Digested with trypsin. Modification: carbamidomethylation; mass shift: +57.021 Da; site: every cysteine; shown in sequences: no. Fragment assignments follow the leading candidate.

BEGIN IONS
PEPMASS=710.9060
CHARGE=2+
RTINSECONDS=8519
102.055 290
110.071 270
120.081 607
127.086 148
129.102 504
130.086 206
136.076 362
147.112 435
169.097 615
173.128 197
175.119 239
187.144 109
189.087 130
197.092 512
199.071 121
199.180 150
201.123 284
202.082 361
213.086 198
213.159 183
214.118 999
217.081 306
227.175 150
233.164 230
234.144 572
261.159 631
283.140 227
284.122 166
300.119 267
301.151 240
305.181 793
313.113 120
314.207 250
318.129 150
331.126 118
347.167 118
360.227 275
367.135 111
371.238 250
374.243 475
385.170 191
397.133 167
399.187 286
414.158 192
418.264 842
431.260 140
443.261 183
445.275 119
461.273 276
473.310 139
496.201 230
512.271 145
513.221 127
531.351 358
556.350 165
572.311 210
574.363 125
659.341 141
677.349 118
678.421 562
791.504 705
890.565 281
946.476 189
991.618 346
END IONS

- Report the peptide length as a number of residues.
  It has 13 residues.

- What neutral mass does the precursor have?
  Applying (m/z − 1.00728) × 2 yields 1419.797 Da.

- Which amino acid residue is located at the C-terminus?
  K (lysine).

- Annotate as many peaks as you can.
  102.055 → imm. E
120.081 → imm. F
129.102 → y1-H2O
130.086 → y1-NH3
147.112 → y1
173.128 → int TV-CO
189.087 → int SE-CO
197.092 → b2-NH3
199.071 → int SE-H2O
199.180 → int II-CO
201.123 → int TV
202.082 → int NS
213.159 → int VL
214.118 → b2
217.081 → int SE
227.175 → int II
233.164 → int LF-CO
234.144 → y2
261.159 → int LF
283.140 → b3-H2O
284.122 → b3-NH3
300.119 → int SET-H2O
301.151 → b3
305.181 → y3
313.113 → int NSE-H2O
314.207 → int TVL
318.129 → int SET
331.126 → int NSE
360.227 → int VLF
374.243 → int LFI
418.264 → y4
461.273 → int TVLF
473.310 → int VLFI
531.351 → y5
678.421 → y6
791.504 → y7
890.565 → y8
991.618 → y9

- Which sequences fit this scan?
  VNSETVLFIIASK
Posterior probability: 0.99
Lower-ranked matches: -

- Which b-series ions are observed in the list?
  b2 and b3.

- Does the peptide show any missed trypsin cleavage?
  Count: 0.

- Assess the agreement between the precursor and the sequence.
  The m/z calculates to 710.9059, so the error is +0.1 ppm.

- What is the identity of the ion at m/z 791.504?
  You are looking at y7 at m/z 791.504, which corresponds to the last 7 residues (LFIIASK), charge 1+.